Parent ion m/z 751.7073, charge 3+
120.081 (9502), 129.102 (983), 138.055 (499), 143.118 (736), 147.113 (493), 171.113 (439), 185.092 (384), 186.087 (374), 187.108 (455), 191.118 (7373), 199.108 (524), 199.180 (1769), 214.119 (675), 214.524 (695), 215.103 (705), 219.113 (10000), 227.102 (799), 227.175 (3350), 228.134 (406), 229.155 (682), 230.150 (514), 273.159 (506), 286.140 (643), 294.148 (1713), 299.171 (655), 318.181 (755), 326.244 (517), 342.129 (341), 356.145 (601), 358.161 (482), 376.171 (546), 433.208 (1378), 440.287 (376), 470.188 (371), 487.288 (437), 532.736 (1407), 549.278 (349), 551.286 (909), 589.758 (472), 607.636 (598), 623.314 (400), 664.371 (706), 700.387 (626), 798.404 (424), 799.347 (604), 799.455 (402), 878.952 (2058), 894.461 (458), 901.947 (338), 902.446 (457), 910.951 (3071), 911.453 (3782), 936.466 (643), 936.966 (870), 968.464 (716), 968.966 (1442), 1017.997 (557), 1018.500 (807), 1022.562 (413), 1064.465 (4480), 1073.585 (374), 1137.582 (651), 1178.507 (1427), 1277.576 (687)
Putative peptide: FAVDPEENTIDKTELGTVM[+15.9949]K
Match probability: 99%
Formula: C97H157N23O36S | Monoisotopic mass: 2252.0882 Da | Precursor error: +5.3 ppm | Bond coverage: 10 of 19 | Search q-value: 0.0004 | Precursor neutral mass: 2252.100 Da | Order taken from the database: F1-A2, P5-I10, T13-E14, G16-V18
Identified fragments:
120.081 (9502) "Imm-F", 129.102 (983) "y1-H2O", 138.055 (499) "?", 143.118 (736) "int(AV-CO)", 147.113 (493) "y1", 171.113 (439) "int(AV)", 185.092 (384) "?", 186.087 (374) "?", 187.108 (455) "int(VD-CO)", 191.118 (7373) "a2", 199.108 (524) "int(PE-CO)", 199.180 (1769) "?", 214.119 (675) "?", 214.524 (695) "?", 215.103 (705) "int(VD)", 219.113 (10000) "b2", 227.102 (799) "int(PE)", 227.175 (3350) "?", 228.134 (406) "?", 229.155 (682) "?", 230.150 (514) "y2-CH4SO", 273.159 (506) "?", 286.140 (643) "int(AVD)", 294.148 (1713) "y2", 299.171 (655) "?", 318.181 (755) "b3", 326.244 (517) "?", 342.129 (341) "int(DPE)", 356.145 (601) "int(PEE)", 358.161 (482) "?", 376.171 (546) "?", 433.208 (1378) "b4", 440.287 (376) "?", 470.188 (371) "int(PEEN)", 487.288 (437) "y5-CH4SO", 532.736 (1407) "?", 549.278 (349) "?", 551.286 (909) "y5", 589.758 (472) "?", 607.636 (598) "?", 623.314 (400) "?", 664.371 (706) "y6", 700.387 (626) "?", 798.404 (424) "?", 799.347 (604) "?", 799.455 (402) "?", 878.952 (2058) "y16-CH4SO²⁺", 894.461 (458) "y8", 901.947 (338) "y16-H2O²⁺", 902.446 (457) "y16-NH3²⁺", 910.951 (3071) "y16²⁺", 911.453 (3782) "y16²⁺ M+1", 936.466 (643) "y17-CH4SO²⁺", 936.966 (870) "y17-CH4SO²⁺ M+1", 968.464 (716) "y17²⁺", 968.966 (1442) "y17²⁺ M+1", 1017.997 (557) "y18²⁺", 1018.500 (807) "y18²⁺ M+1", 1022.562 (413) "y9", 1064.465 (4480) "?", 1073.585 (374) "y10-CH4SO", 1137.582 (651) "y10", 1178.507 (1427) "?", 1277.576 (687) "?"

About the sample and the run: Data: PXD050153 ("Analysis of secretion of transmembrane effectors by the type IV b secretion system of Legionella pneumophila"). Derived from Legionella pneumophila. Protein cleavage by trypsin. How were the spectra acquired? On Q Exactive, using HCD.